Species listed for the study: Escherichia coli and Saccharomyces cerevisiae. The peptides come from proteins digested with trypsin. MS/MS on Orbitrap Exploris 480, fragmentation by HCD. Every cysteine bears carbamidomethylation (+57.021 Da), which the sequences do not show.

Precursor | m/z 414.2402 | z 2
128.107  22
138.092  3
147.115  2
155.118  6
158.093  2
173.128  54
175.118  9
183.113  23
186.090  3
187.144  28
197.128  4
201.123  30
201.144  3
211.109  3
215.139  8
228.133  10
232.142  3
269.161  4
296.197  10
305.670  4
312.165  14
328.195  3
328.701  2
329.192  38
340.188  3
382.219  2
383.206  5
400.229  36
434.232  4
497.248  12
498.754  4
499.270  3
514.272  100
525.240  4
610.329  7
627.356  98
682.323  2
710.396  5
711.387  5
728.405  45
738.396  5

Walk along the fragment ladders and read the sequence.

With a charge of 2+, the precursor at m/z 414.2402 amounts to 826.466 Da as a neutral molecule.

Reading the y ions from the C-terminus, with water plus a proton (19.018) as the start:
y1 175.118: +156.100 = R
y2 232.142: +57.024 = G
y3 329.192: +97.050 = P
y4 400.229: +71.037 = A
y5 514.272: +114.043 = N
y6 627.356: +113.084 = L/I
y7 728.405: +101.049 = T
MH+ - last y ion: 99.07 = V

For the matched peptide, VTLNAPGR, the calculated mass is 826.466 Da. Note that the steps do not separate L from I.

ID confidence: 99%
Ions assigned: 158.093 [y1-NH3]; 173.128 [a2]; 175.118 [y1]; 183.113 [b2-H2O]; 187.144 [int TL-CO]; 197.128 [int TL-H2O]; 201.123 [b2]; 215.139 [int TL]; 228.133 [int LN]; 232.142 [y2]; 296.197 [b3-H2O]; 305.670 [y6-NH3++]; 312.165 [y3-NH3]; 329.192 [y3]; 382.219 [y4-H2O]; 383.206 [y4-NH3]; 400.229 [y4]; 497.248 [y5-NH3]; 514.272 [y5]; 610.329 [y6-NH3]; 627.356 [y6]; 710.396 [y7-H2O]; 728.405 [y7]